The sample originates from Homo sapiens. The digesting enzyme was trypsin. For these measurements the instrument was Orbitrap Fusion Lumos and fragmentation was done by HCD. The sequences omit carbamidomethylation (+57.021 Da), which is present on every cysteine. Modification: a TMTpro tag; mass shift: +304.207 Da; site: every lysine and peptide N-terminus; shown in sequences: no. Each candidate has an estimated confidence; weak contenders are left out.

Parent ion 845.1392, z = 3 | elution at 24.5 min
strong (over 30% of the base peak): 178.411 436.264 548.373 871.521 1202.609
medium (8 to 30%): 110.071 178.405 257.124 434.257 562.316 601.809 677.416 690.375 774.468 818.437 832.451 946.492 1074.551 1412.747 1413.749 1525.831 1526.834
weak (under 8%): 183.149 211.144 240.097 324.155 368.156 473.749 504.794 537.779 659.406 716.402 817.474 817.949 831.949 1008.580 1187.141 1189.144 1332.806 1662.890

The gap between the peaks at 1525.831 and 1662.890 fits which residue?
They sit 137.059 apart, and that matches histidine (H) (residue mass 137.059).

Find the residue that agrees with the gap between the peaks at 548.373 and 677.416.
For a gap of 129.043, the match is glutamate (E), with residue mass 129.043.

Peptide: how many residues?
The peptide has 16 residues.

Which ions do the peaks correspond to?
y2 (548.37), y3 (677.42), y4 (774.47), y5 (871.52), y5(2+) (436.26), y6 (1008.58), y6(2+) (504.79), b1 (434.26), b2 (562.32), b3 (690.38), b4 (818.44), b5 (946.49), b6 (1074.55), b7 (1202.61), b9 (1412.75), b10 (1525.83), b11 (1662.89), b11(2+) (831.95), y3-H2O (659.41), internal PL-CO (183.15), internal PL (211.14), internal QQ (257.12), internal PPE (324.16), Imm-H (110.07), b11(2+) 13C (832.45), b9 13C (1413.75), b10 13C (1526.83)

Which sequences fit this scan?
EQQQQQQPLLHPPEPK, probability 99%